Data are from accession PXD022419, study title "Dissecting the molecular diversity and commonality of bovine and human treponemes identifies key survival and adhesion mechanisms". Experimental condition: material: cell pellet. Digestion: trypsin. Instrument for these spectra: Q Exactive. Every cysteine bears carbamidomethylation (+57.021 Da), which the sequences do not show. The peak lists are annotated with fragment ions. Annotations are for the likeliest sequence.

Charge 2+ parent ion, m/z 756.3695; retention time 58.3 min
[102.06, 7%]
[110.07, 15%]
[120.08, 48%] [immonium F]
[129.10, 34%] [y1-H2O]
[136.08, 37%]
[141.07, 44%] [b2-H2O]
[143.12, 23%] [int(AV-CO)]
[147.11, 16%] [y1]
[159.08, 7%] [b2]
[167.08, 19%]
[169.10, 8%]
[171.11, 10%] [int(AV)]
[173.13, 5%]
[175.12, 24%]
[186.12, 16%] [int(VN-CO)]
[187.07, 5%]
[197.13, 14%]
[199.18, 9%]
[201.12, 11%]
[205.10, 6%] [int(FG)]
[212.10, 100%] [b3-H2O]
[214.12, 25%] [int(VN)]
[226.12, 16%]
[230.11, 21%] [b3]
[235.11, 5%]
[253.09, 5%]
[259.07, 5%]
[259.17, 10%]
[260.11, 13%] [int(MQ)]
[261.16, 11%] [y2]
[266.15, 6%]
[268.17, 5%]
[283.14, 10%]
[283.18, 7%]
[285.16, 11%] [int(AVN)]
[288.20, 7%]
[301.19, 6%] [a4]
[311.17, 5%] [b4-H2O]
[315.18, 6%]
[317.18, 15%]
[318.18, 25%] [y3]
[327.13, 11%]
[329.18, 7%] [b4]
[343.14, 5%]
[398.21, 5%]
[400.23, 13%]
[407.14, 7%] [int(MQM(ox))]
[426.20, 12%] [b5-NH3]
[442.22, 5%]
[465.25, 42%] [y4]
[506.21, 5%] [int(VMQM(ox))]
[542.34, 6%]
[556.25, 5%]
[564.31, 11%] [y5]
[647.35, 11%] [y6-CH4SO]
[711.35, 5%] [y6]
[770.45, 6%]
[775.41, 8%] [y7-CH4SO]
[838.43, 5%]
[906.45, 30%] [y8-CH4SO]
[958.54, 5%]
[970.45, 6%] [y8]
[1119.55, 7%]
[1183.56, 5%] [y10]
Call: GTAVNVMQM(ox)VFGNK - moderate / GTAVNVM(ox)QMVFGNK - very weak
Positional isomers that this scan does not fully resolve.
Neutral mass: 1510.724 Da